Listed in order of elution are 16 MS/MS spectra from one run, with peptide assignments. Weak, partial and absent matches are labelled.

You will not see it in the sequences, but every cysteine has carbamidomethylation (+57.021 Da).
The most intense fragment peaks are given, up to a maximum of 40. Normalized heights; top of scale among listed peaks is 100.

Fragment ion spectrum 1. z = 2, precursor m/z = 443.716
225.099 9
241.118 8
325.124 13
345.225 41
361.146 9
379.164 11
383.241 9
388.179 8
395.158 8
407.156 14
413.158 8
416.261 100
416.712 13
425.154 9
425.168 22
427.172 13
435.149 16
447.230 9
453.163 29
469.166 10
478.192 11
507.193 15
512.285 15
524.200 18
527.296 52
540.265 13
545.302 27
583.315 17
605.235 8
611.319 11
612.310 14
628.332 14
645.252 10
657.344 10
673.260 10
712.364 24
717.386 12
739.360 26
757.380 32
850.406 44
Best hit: EET(-18.01)EAIGR (uncertain); else EETE(-18.01)AIGR (outside chance)
Too few site-determining ions to place the modification firmly.
Protein: TonB-dependent outer membrane receptor ChvT (chvT, A0A0H3CCA6)
Marked peaks, assuming the first: 345.225 = y3, 416.261 = y4, 453.163 = b4-H2O, 524.200 = b5-H2O, 527.296 = y5-H2O, 545.302 = y5, 611.319 = y6-NH3, 628.332 = y6, 739.360 = y7-H2O, 757.380 = y7

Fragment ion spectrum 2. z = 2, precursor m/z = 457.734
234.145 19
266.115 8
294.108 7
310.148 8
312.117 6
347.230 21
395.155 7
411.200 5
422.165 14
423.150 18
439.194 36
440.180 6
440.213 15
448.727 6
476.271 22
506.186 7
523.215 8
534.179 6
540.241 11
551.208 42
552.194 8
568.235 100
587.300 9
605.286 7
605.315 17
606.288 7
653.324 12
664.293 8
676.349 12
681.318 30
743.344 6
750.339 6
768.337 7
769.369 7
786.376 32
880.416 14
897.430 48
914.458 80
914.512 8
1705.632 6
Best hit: no reliable match

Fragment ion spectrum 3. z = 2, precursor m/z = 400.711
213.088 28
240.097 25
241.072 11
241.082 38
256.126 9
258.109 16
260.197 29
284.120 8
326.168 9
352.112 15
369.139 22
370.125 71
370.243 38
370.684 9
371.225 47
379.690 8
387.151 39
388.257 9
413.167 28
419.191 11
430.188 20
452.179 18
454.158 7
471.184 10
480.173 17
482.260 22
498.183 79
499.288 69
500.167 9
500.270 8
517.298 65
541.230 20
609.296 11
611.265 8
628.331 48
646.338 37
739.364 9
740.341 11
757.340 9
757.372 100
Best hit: AT(-18.01)EEQLK (favoured); else ATE(-18.01)EQLK (outside chance)
Too few site-determining ions to place the modification firmly.
Protein: Albumin (ALB, P02769)
Marked peaks, assuming the first: 256.126 = a3, 260.197 = y2, 284.120 = b3, 369.139 = int(EEQ-H2O), 370.243 = y3-H2O, 371.225 = y3-NH3, 387.151 = int(EEQ), 388.257 = y3, 413.167 = b4, 499.288 = y4-H2O, 500.270 = y4-NH3, 517.298 = y4, 541.230 = b5, 628.331 = y5-H2O, 646.338 = y5

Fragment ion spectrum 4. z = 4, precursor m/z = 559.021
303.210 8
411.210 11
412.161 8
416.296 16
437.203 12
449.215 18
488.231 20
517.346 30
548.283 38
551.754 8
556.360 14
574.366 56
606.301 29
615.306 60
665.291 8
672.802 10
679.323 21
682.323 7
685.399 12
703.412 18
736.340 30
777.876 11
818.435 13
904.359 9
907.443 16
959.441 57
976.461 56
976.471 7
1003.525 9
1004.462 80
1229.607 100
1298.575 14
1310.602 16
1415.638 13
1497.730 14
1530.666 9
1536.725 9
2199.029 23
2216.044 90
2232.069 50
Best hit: YREVMGAT(-18.01)NPENADEGTIRK (probable)
Elemental formula: C93H149N29O33S
Explained intensity: 62%
Protein: Nucleoside diphosphate kinase (ndk, B8GW43)
Marked peaks: 303.210 = y2, 416.296 = y3, 437.203 = b8-NH3^2+, 449.215 = b3, 517.346 = y4, 548.283 = b4, 556.360 = y5-H2O, 574.366 = y5, 606.301 = y11-H2O^2+, 615.306 = y11^2+, 672.802 = b12^2+, 679.323 = b5, 685.399 = y6-H2O, 703.412 = y6, 736.340 = b6, 777.876 = y15^2+, 818.435 = y7, 976.471 = a9, 1003.525 = y9, 1004.462 = b9, 1229.607 = y11, 1415.638 = b13, 1497.730 = y14, 1530.666 = b14, 1536.725 = y15-H2O

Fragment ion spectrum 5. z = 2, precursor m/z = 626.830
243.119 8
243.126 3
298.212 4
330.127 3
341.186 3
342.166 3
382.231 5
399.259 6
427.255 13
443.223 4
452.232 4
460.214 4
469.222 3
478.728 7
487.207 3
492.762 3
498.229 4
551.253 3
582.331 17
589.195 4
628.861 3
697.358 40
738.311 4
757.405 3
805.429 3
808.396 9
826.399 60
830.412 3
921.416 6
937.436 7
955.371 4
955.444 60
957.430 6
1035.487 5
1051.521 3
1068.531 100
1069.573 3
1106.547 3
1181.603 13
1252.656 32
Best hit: ALIEEN(+0.98)GGHIAK (secure)
Elemental formula: C54H89N15O19
Explained intensity: 79%
Protein: Small ribosomal subunit protein bS6 (rpsF, B8GVN6)
Marked peaks: 298.212 = b3, 399.259 = a4, 427.255 = b4, 469.222 = y9-H2O^2+, 582.331 = y6, 697.358 = y7, 808.396 = y8-H2O, 826.399 = y8, 937.436 = y9-H2O, 955.444 = y9, 1051.521 = y10-NH3, 1068.531 = y10, 1106.547 = b11, 1181.603 = y11, 1252.656 = parent

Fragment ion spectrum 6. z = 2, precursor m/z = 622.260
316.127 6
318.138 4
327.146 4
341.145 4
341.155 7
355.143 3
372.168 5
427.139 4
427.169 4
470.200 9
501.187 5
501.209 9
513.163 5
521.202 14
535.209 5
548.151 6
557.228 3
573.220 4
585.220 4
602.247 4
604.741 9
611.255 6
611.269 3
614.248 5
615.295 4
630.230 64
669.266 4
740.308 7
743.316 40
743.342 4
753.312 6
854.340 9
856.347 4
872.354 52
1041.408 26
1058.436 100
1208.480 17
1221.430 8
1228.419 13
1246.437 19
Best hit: GQWEICEHAN (secure)
Elemental formula: C52H74N16O18S
Explained intensity: 69%
Protein: Beta/gamma crystallin family protein (CCNA_01076, A0A0H3C6F3)
Marked peaks: 316.127 = int(WE), 341.155 = y3, 355.143 = b3-NH3, 372.168 = b3, 427.139 = int(CEH), 470.200 = y4, 501.209 = b4, 521.202 = y8-NH3^2+, 630.230 = y5, 743.316 = y6, 854.340 = y7-H2O, 872.354 = y7, 1041.408 = y8-NH3, 1058.436 = y8

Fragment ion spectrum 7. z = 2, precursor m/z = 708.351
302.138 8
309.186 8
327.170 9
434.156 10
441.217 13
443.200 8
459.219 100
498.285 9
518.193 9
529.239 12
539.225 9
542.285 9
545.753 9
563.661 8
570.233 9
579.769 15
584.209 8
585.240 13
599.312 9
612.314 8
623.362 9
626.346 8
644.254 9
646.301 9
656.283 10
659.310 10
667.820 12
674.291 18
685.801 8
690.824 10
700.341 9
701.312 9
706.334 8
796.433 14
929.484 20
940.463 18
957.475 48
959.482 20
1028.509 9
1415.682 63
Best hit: EKNCAALGIPAGTN (uncertain)
Marked peaks: 441.217 = y5-H2O, 459.219 = y5, 585.240 = b5-H2O, 646.301 = a6, 656.283 = b6-H2O, 674.291 = b6, 796.433 = y9-NH3, 929.484 = a9, 940.463 = b9-NH3, 957.475 = b9

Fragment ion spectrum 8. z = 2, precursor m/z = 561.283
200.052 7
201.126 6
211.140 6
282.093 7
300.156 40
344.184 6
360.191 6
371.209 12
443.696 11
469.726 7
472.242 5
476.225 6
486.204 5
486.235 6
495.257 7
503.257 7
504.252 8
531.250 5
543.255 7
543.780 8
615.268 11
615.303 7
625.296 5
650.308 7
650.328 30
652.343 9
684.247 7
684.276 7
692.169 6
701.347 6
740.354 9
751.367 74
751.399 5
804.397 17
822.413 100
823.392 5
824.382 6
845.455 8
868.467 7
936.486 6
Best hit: AN(+0.98)LATFEAQR (favoured)
Marked peaks: 300.156 = b3, 472.242 = b5, 486.235 = y4-NH3, 503.257 = y4, 650.328 = y5, 751.367 = y6, 804.397 = y7-H2O, 822.413 = y7

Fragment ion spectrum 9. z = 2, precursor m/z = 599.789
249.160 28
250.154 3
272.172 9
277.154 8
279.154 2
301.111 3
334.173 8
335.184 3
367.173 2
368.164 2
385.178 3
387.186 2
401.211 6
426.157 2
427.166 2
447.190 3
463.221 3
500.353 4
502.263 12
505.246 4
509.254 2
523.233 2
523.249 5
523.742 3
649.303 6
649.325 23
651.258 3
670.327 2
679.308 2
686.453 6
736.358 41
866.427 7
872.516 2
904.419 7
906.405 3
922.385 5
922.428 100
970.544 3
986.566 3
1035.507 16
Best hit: YLGESFTEPR (secure)
Elemental formula: C54H79N13O18
Explained intensity: 76%
Protein: Lipopolysaccharide export system ATP-binding protein LptB (CCNA_03714, A0A0H3CCX7)
Marked peaks: 249.160 = a2, 272.172 = y2, 277.154 = b2, 334.173 = b3, 387.186 = int(LGES), 401.211 = y3, 463.221 = b4, 502.263 = y4, 509.254 = y9-H2O^2+, 649.325 = y5, 679.308 = b6-H2O, 736.358 = y6, 904.419 = y8-H2O, 922.428 = y8, 1035.507 = y9

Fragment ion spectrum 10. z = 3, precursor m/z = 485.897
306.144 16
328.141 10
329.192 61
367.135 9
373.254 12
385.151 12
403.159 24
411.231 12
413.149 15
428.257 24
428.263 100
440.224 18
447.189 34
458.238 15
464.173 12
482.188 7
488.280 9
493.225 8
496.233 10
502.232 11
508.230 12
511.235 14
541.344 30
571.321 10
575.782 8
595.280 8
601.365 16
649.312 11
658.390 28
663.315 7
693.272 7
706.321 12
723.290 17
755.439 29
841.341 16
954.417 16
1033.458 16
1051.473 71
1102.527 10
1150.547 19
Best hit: TGFVPSGSGAIEPGR plus an aluminium ion in place of three protons (+23.958 Da), site not determined (probable)
Protein: TonB-dependent receptor (CCNA_02910, A0A0H3CBS1)
Marked peaks: 306.144 = b3, 329.192 = y3, 482.188 = y4, 575.782 = y12^2+, 595.280 = y5, 649.312 = y13^2+, 706.321 = y7-NH3, 954.417 = y10, 1033.458 = y11-H2O, 1051.473 = y11, 1150.547 = y12

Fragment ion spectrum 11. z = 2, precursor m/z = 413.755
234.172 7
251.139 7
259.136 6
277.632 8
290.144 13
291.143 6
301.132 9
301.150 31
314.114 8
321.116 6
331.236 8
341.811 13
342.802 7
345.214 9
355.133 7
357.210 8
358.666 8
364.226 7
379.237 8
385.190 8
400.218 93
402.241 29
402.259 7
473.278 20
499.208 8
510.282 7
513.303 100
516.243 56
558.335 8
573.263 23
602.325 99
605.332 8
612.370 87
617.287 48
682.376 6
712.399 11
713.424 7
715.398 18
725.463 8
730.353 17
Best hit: TLVLVD(-18.01)GK (probable)
Elemental formula: C38H67N9O11
Explained intensity: 37%
Protein: TonB-dependent receptor (CCNA_02910, A0A0H3CBS1)
Marked peaks: 301.150 = y3, 400.218 = y4, 513.303 = y5, 612.370 = y6

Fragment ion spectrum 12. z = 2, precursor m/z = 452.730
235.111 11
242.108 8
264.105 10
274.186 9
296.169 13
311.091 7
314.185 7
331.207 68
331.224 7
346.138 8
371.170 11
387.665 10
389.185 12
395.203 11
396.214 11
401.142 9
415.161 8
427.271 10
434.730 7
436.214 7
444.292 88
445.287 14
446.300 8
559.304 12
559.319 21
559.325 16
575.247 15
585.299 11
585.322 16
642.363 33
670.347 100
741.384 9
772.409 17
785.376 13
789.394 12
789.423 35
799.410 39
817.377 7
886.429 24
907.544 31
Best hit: DFT(-18.01)DIGVR (probable)
Elemental formula: C40H61N11O13
Explained intensity: 37%
Protein: Dihydroorotase (CCNA_00392, A0A0H3C5S1)
Marked peaks: 235.111 = a2, 274.186 = y2, 314.185 = y3-NH3, 331.207 = y3, 346.138 = b3, 444.292 = y4, 559.319 = y5, 642.363 = y6, 789.423 = y7

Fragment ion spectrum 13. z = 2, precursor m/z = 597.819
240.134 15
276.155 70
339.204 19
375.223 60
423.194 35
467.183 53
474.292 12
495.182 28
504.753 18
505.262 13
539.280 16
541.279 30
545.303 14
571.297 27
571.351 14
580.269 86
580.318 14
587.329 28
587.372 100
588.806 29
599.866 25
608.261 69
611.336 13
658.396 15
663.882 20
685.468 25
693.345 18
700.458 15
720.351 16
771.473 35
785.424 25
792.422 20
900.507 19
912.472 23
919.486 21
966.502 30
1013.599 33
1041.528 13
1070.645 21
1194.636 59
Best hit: VQAGDLLVVEK with an aluminium ion in place of three protons (+23.958 Da); the site is not settled (probable)
Protein: Large ribosomal subunit protein bL21 (rplU, Q9ABB2)
Marked peaks: 276.155 = y2, 375.223 = y3, 467.183 = a5, 474.292 = y4, 495.182 = b5, 539.280 = y10-H2O^2+, 580.269 = a6, 587.372 = y5, 588.806 = parent-H2O^2+, 608.261 = b6, 700.458 = y6, 919.486 = b9, 1194.636 = parent

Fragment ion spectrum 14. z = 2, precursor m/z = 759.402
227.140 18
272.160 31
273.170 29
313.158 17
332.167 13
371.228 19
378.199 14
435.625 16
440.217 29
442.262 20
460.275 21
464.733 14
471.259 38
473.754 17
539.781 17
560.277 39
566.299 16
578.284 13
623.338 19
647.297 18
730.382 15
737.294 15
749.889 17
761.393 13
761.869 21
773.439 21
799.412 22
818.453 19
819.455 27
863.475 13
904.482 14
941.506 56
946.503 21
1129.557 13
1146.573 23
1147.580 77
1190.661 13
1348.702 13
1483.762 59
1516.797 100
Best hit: GLTVAEQQMVEIAK via the M+1 peak (secure)
Elemental formula: C65H113N17O22S
Explained intensity: 44%
Protein: Inositol transport ATP-binding protein IatA (iatA, A0A0H3C4W6)
Marked peaks: 272.160 = b3, 371.228 = b4, 442.262 = b5, 460.275 = y4, 473.754 = y8^2+, 623.338 = y11^2+, 730.382 = y13^2+, 749.889 = parent-H2O^2+, 818.453 = y7, 819.455 = y7 M+1, 946.503 = y8, 1129.557 = y10-NH3, 1146.573 = y10, 1147.580 = y10 M+1, 1516.797 = parent

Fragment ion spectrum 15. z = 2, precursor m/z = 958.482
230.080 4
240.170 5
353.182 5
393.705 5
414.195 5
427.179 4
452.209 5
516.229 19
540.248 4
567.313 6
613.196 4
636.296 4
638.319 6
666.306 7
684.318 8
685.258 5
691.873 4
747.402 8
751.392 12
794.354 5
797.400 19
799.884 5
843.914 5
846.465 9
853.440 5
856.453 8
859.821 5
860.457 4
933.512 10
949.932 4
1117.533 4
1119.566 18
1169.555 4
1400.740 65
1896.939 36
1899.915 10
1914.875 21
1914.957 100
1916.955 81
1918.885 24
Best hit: ADIN(+0.98)TPALGESVTEATVAR (favoured)
Marked peaks: 516.229 = b5, 666.306 = b7-H2O, 684.318 = b7, 691.873 = y14-H2O^2+, 747.402 = y7, 751.392 = y15^2+, 797.400 = b8, 846.465 = y8, 856.453 = y17-H2O^2+, 933.512 = y9, 1119.566 = y11, 1169.555 = b12, 1400.740 = y14

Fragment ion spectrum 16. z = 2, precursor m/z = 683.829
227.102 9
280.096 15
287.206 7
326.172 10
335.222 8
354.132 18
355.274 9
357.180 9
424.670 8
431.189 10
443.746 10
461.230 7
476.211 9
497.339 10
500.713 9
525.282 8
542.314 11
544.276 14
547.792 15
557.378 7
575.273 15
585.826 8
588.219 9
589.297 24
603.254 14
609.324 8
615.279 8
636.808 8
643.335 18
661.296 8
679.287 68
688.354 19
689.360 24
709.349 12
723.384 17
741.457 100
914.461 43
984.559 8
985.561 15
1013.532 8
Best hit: LFAQEVPEVYDG (favoured)
Marked peaks: 326.172 = int(EVP), 354.132 = y3, 476.211 = int(FAQE), 589.297 = b5, 661.296 = y6-H2O, 679.287 = y6, 688.354 = b6, 914.461 = b8, 1013.532 = b9

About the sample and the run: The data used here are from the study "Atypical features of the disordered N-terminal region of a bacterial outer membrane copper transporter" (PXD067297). The sample derives from Caulobacter vibrioides NA1000. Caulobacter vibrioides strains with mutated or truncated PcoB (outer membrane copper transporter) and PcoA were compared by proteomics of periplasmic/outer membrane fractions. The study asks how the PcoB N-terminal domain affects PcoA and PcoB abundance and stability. Conditions of this sample: strain: NA1000; medium: PYE. Protein cleavage by trypsin. MS/MS acquired on timsTOF Pro.